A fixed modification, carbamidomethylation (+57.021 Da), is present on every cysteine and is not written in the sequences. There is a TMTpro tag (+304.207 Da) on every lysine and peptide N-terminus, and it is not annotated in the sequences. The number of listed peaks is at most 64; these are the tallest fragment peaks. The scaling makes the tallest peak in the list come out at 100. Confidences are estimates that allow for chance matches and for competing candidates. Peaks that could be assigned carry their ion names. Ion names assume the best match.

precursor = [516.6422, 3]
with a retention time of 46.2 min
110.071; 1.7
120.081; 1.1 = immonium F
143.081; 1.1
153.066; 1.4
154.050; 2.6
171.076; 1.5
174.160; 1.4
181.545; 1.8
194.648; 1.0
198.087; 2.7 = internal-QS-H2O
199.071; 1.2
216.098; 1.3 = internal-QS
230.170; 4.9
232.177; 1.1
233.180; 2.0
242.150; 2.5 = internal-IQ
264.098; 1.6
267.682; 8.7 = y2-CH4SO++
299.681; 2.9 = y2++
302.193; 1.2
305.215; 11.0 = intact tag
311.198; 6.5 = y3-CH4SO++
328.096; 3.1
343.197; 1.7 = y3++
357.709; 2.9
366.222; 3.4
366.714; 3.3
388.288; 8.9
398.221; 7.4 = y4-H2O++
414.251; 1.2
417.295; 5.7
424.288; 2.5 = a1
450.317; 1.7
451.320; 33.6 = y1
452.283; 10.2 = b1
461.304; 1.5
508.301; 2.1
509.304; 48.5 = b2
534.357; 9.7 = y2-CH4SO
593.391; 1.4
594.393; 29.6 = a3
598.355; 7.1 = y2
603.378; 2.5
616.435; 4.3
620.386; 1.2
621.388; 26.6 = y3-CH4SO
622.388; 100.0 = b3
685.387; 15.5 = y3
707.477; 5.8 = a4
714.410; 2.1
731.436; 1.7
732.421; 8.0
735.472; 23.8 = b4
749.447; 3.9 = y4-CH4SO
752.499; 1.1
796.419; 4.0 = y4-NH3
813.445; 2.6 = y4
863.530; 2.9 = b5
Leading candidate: FGLIQSM[Oxidation]K
Conf.: 99%
Precursor error: +0.6 ppm | Cleavages seen: 7 of 7 | Protein match: IST1 homolog (Ist1, Q9CX00) | Location: 83-90 | Taxon: Mus musculus

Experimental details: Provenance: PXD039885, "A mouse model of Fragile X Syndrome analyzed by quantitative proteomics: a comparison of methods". Sample origin: Mus musculus. Sample details: material: cerebellum; tmt mix: wild type and Fmr1 knockout. Protein cleavage by trypsin. The fragmentation method was HCD, and the measurements were made on Orbitrap Eclipse.